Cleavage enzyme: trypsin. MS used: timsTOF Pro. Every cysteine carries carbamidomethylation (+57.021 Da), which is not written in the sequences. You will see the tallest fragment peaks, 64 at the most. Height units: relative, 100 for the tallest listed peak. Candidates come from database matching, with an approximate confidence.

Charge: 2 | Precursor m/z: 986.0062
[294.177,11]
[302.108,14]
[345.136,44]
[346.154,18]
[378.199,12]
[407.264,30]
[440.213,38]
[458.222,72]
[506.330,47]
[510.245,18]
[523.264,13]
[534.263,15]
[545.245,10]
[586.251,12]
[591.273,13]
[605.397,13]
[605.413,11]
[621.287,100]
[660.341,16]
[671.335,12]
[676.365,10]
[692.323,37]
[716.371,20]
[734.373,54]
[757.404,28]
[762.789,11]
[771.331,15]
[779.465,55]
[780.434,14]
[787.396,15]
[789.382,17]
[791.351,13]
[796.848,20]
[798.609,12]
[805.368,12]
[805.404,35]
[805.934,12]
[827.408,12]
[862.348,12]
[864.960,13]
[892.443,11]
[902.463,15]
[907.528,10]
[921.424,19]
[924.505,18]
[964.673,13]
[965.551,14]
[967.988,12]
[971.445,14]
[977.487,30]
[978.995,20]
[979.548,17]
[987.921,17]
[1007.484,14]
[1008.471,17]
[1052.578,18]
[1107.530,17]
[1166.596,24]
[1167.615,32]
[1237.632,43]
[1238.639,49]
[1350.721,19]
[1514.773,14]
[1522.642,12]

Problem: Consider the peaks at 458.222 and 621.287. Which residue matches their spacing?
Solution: It works out to 163.065, which fits tyrosine (Y) (residue mass 163.063).

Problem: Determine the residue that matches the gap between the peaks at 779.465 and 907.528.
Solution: A difference of 128.063 is observed; it matches glutamine (Q), residue mass 128.059.

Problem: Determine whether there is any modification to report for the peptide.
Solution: No.

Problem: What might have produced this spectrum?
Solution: DQTLYLADSGQSSVVLFK (prob. 99%)

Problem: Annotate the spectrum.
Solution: y2 +FK = 294.177; y3 +L = 407.264; y4 +V = 506.330; y5 +V = 605.397; y7 +SS = 779.465; y8 +Q = 907.528; y11 +DSG = 1166.596; y12 +A = 1237.632; y13 +L = 1350.721; y14^2 +Y = 757.404; b3 +DQT = 345.136; b4 +L = 458.222; b5 +Y = 621.287; b6 +L = 734.373; b7 +A = 805.404; b4-18 = 440.213; b6-18 = 716.371; b7-18 = 787.396; parent-17^2 = 977.487; int TLY = 378.199; y12 13C = 1238.639

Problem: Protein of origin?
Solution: EGF-like domain-containing protein (A0A8C7LTB3, Oncorhynchus mykiss), residues 940 to 957 (other genes whose proteins hold it: 4).

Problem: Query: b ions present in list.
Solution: b3, b4, b5, b6 and b7.

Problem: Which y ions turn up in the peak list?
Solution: y2, y3, y4, y5, y7, y8, y11, y12, y13 and y14.